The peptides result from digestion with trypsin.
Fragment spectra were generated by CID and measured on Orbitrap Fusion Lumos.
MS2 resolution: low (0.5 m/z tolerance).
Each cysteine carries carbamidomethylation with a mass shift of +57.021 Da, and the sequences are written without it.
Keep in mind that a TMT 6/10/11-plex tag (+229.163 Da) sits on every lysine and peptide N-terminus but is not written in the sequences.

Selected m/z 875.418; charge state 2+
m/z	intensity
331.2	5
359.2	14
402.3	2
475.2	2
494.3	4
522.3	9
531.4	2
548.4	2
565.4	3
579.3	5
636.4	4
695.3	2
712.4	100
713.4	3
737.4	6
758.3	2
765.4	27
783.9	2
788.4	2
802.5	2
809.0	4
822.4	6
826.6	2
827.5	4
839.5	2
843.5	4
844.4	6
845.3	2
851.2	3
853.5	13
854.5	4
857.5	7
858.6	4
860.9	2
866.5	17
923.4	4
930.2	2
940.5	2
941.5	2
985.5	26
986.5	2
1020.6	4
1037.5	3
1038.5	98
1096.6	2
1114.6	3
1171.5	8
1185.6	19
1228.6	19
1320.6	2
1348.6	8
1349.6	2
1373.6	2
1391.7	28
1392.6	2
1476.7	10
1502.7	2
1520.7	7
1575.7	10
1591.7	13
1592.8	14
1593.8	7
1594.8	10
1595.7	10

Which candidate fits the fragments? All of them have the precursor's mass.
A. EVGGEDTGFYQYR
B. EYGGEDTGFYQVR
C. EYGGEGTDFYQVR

C, namely EYGGEGTDFYQVR. Number of matched b and y ions: 3 for A, 18 for B and 21 for C.

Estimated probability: 99%
Peak annotations:
- y5, 712.4
- b8, 1038.5
- y12, 1391.7
- b5, 765.4
- y8, 985.5
- y11, 1228.6
- b9, 1185.6
- parent-18^2, 866.5
- b1, 359.2
- b12, 1575.7
- b11, 1476.7
- b2, 522.3
- b10, 1348.6
- y10, 1171.5
- a5, 737.4
- b6, 822.4
- b3, 579.3
- a1, 331.2
- b7, 923.4
- y6, 827.5
- a2, 494.3
- b4, 636.4
- b8-18, 1020.6
- y5+i, 713.4
- y9, 1114.6
- y4, 565.4
- a10, 1320.6
- y12+i, 1392.6
- y5-17, 695.3
- b10+i, 1349.6
- y8+i, 986.5
- y9-18, 1096.6
- y3, 402.3
- y12-18, 1373.6
- y4-17, 548.4